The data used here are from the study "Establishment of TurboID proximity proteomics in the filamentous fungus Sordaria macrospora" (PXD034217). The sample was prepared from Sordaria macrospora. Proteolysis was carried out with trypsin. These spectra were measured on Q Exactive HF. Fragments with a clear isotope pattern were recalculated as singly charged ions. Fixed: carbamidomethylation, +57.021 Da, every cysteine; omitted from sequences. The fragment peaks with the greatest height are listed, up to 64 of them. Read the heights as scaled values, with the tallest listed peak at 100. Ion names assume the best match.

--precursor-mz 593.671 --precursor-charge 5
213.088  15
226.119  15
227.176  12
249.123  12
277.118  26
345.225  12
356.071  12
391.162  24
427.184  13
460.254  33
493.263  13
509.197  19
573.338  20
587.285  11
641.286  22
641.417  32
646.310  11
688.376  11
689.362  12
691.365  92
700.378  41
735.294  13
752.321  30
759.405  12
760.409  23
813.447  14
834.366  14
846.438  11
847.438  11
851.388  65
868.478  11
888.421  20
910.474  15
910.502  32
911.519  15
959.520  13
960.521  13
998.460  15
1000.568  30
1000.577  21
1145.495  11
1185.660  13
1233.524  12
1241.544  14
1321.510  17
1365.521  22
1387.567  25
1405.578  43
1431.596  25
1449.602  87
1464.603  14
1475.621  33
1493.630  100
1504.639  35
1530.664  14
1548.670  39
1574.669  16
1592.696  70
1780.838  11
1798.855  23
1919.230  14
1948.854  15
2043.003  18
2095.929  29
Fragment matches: 493.263: y5 | 691.365: y7 +PT | 1493.630: y15 | 1592.696: y16 +V | 1948.854: y19 +ENI | 2095.929: y20 +F | 888.421: y25^3 | 1145.495: b10 | 1475.621: y15-18 | 1574.669: y16-18 | 752.321: b7-18 | 851.388: b8-18 | 998.460: b9-18 | 1241.544: b11-18 | 391.162: FEN internal
Top candidate: EGDDKPQVFENIVSESTSTTAPTSSATK + a calcium ion in place of two protons (+37.947 Da) (site open)
Confidence in the match: tentative, 40%
Alternative assignments: none of these (tentative, 60%)
Measured neutral mass: 2963.319 Da